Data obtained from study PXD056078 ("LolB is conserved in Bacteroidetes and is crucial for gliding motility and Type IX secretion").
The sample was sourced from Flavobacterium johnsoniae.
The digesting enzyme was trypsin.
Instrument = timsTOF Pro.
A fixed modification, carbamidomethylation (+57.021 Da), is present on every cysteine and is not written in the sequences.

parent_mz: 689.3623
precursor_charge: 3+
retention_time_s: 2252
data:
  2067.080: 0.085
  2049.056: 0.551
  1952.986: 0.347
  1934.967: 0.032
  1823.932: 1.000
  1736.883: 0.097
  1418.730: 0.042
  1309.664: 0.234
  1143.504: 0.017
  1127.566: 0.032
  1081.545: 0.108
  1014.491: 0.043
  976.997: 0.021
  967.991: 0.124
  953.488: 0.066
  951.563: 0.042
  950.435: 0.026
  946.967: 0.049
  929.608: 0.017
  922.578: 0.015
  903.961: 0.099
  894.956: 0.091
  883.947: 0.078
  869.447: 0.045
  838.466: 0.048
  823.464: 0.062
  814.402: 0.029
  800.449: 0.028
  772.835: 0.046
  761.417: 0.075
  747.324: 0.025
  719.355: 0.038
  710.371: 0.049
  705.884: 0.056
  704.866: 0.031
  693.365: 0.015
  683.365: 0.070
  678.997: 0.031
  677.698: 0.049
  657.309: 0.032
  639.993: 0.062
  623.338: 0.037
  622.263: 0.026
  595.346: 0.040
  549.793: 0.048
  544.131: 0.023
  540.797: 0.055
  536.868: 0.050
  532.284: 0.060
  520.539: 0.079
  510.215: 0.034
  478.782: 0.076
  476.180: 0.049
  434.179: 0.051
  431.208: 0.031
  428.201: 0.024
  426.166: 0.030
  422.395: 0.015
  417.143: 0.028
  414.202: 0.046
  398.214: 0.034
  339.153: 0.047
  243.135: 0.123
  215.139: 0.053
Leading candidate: LESTNLVNDEKIDTVFTK 99%
Modifications: none; Calculated mass: 2065.0579 Da; Intensity explained: 52%; Backbone bonds with an ion: 12 of 17; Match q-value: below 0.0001; Neutral mass: 2065.065 Da
Annotated peaks: a2 at 215.139; b2 at 243.135; b4 at 431.208; y9-NH3++ at 532.284; y9++ at 540.797; y5 at 595.346; prec-H2O+++ at 683.365; y12++ at 704.866; y6 at 710.371; y13++ at 761.417; y7 at 823.464; y16-NH3++ at 903.961; y8 at 951.563; y17-H2O++ at 967.991; y17++ at 976.997; y11 at 1309.664; y15 at 1736.883; y16 at 1823.932; y17-H2O at 1934.967; y17 at 1952.986